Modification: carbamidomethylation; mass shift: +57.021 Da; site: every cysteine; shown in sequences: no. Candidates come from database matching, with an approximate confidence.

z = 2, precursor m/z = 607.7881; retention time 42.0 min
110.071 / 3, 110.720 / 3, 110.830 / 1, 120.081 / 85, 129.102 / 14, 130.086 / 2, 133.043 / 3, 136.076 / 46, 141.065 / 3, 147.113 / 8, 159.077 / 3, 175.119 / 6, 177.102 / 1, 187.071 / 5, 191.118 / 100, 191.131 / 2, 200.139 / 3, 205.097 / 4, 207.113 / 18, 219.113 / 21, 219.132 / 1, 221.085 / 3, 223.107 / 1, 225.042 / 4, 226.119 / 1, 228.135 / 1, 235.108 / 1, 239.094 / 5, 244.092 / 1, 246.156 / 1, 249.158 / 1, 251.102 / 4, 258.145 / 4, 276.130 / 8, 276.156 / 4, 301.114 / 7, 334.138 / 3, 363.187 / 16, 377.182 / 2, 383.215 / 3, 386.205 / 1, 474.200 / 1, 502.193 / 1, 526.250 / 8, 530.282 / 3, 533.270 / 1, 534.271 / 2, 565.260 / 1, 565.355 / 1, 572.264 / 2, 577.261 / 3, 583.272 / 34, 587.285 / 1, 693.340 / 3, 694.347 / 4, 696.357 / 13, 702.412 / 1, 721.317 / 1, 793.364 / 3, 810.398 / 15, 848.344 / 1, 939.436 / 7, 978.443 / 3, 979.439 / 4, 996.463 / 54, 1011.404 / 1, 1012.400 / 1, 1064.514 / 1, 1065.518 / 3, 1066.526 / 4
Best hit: AFGENIGYSEK - firm
Mods: none; Explained intensity: 80%; Backbone bonds with an ion: 9 of 10; Observed mass: 1213.562 Da; Residues the ladder does not order: G3-E4
Fragment assignments:
191.118 a2
120.081 immonium F
996.463 y9
136.076 immonium Y
583.272 y5
219.113 b2
363.187 y3
810.398 y7
129.102 y1-H2O
696.357 y6
147.113 y1
526.250 y4
301.114 int(GEN)
187.071 int(GE)
251.102 int(YS)
205.097 int(FG)
276.156 y2
979.439 y9-NH3
258.145 y2-H2O
200.139 int(NI-CO)
334.138 int(FGE)
159.077 int(GE-CO)
130.086 y1-NH3
572.264 y10++
228.135 int(NI)
244.092 int(EN)
565.260 y5-H2O
502.193 b5-NH3
177.102 int(FG-CO)
223.107 int(YS-CO)

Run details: Organism: Felis catus. Sample details: strain: domestic short hair; material: kidney; health: AA amyloidosis with renal failure; setting: animal shelter. Digestion protease: trypsin. Fragmentation was carried out by HCD, with Q Exactive as the instrument.